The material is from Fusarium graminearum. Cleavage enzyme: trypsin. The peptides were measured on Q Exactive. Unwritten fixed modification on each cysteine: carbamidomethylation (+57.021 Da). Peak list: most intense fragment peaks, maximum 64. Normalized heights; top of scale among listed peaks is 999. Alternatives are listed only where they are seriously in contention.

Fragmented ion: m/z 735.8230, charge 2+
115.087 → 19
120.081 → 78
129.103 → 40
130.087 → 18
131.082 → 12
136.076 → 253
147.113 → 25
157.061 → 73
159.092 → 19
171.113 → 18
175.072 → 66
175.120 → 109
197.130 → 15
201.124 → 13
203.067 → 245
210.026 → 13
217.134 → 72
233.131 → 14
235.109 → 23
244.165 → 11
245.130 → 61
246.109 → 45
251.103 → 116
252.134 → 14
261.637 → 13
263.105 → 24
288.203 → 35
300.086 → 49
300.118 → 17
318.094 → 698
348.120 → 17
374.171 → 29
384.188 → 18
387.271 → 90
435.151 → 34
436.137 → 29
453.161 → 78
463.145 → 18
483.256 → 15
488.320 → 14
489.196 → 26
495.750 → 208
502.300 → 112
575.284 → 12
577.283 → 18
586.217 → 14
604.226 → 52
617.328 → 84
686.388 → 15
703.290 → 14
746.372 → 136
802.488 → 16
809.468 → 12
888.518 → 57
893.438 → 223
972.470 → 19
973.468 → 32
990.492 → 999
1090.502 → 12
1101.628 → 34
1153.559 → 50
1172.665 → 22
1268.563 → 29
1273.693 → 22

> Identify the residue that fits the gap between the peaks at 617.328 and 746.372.
A gap of 129.044 fits glutamate (E), residue mass 129.043.

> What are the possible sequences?
SDDYPFEDDVLR, probability 99%

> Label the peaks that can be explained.
120.08 -> imm. F, 136.08 -> imm. Y, 175.07 -> a2, 175.12 -> y1, 203.07 -> b2, 217.13 -> internal PF-CO, 245.13 -> internal PF, 288.20 -> y2, 300.09 -> b3-H2O, 318.09 -> b3, 374.17 -> internal PFE, 387.27 -> y3, 463.15 -> b4-H2O, 489.20 -> internal PFED, 495.75 -> y8^2+, 502.30 -> y4, 577.28 -> y9^2+, 604.23 -> internal PFEDD, 617.33 -> y5, 746.37 -> y6, 893.44 -> y7, 973.47 -> y8-NH3, 990.49 -> y8, 1153.56 -> y9
Likely co-fragmented peptide: VPTANVSVVDLTVR [z=2] - 197.13 -> b2, 483.26 -> b5, 488.32 -> y4, 888.52 -> y8, 1101.63 -> y10, 1172.67 -> y11